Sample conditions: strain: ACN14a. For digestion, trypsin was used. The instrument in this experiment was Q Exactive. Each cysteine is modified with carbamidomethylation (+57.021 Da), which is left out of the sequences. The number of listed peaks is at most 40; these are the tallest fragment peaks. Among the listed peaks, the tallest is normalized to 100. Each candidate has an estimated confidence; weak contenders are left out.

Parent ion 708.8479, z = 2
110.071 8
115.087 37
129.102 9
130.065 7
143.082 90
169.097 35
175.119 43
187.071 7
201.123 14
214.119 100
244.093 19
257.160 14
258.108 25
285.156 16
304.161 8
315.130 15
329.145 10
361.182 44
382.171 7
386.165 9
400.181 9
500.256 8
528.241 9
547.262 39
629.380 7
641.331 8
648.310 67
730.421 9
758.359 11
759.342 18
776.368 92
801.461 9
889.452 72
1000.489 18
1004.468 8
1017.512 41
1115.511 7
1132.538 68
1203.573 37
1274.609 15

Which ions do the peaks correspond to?
175.119 (y1 +R); 304.161 (y2 +E); 361.182 (y3 +G); 547.262 (y4 +W); 648.310 (y5 +T); 776.368 (y6 +Q); 889.452 (y7 +L); 1017.512 (y8 +Q); 1132.538 (y9 +D); 1203.573 (y10 +A); 1274.609 (y11 +A); 143.082 (b2 +AA); 214.119 (b3 +A); 285.156 (b4 +A); 400.181 (b5 +D); 528.241 (b6 +Q); 641.331 (b7 +L); 758.359 (y6-H2O); 759.342 (y6-NH3); 1000.489 (y8-NH3); 500.256 (y8-H2O 2+); 1115.511 (y9-NH3); 382.171 (b5-H2O); 115.087 (a2); 257.160 (a4); 187.071 (int AD); 244.093 (int DQ); 258.108 (int AAD); 315.130 (int ADQ); 329.145 (int AAAD); 386.165 (int AADQ)

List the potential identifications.
AAAADQLQTWGER - 0.99

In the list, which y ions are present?
y1, y2, y3, y4, y5, y6, y7, y8, y9, y10 and y11.

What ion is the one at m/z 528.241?
m/z 528.241 is due to b6, that is, the first 6 residues (AAAADQ), charge 1+.